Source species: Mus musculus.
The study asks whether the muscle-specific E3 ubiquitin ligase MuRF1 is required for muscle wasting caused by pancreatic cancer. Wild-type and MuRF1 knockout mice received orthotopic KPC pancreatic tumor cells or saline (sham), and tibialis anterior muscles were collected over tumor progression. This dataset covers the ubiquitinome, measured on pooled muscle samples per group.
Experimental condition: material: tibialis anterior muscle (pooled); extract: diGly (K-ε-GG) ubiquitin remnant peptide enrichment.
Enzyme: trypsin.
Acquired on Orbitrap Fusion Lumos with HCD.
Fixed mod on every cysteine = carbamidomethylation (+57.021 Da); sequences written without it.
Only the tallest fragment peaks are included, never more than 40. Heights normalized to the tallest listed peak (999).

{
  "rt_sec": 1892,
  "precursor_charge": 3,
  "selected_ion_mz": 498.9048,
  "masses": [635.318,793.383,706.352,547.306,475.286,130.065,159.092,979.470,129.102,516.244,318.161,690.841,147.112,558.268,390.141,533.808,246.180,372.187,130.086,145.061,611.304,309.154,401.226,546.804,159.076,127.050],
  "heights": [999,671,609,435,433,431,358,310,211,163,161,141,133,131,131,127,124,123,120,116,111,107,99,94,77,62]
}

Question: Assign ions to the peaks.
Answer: 147.112 = y1+, 246.180 = y2+, 475.286 = y4+, 635.318 = y5+, 318.161 = y5++, 706.352 = y6+, 793.383 = y7+, 979.470 = y8+, 611.304 = y9++, 145.061 = b2+, 516.244 = b4+, 129.102 = y1-H2O+, 130.086 = y1-NH3+, 309.154 = y5-H2O++, 127.050 = b2-H2O+, 159.076 = SA internal, 372.187 = EK(+114.04) internal, 390.141 = CTQ internal, 558.268 = EK(+114.04)W internal, 159.092 = Imm-W

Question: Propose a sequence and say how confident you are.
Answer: GSEK(+114.04)WSACTQVK 99%

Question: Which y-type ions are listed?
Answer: y1, y2, y4, y5, y6, y7, y8 and y9.

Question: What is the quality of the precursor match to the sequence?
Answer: Calculated m/z 498.9050 implies an error of -0.5 ppm.

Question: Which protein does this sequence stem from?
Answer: Titin (Ttn, A2ASS6), residues 27127 to 27138.